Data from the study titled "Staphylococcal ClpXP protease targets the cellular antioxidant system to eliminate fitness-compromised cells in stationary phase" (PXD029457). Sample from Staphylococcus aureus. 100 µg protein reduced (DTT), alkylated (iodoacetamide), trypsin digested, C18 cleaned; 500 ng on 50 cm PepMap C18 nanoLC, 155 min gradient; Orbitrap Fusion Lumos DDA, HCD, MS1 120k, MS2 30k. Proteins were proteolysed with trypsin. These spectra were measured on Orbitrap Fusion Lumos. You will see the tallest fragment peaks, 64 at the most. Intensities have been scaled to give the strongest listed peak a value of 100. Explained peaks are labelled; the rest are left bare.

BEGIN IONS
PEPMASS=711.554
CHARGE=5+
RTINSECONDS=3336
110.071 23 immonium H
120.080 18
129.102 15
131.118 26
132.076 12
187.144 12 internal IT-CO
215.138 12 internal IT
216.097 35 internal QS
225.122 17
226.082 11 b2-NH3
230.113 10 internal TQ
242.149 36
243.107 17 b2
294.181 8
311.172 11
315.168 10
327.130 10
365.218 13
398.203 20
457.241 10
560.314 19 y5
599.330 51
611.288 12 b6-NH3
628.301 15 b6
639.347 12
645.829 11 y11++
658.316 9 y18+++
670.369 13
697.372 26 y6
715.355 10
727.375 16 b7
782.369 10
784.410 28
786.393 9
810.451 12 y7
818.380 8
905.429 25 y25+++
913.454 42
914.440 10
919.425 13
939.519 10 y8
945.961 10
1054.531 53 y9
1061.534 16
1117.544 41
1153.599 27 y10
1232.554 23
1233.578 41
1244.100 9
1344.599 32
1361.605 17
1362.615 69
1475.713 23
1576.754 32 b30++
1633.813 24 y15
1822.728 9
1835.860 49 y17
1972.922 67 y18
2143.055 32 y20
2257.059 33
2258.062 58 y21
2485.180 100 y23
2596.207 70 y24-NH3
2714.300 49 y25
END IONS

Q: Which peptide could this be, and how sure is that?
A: NQQSLGVITQNIDGLHSDAGSQHVDELHGTLNR
Match confidence: firm, 99%
Next best: -
Further peaks fit a co-eluting peptide: IQSQVTIEDGFENAPHAFK (3+), giving b2 242.149, y2 294.181, y3 365.218, b4 457.241, y5 599.330, y6 670.369, y7 784.410, y8 913.454, y10 1117.544, y12 1361.605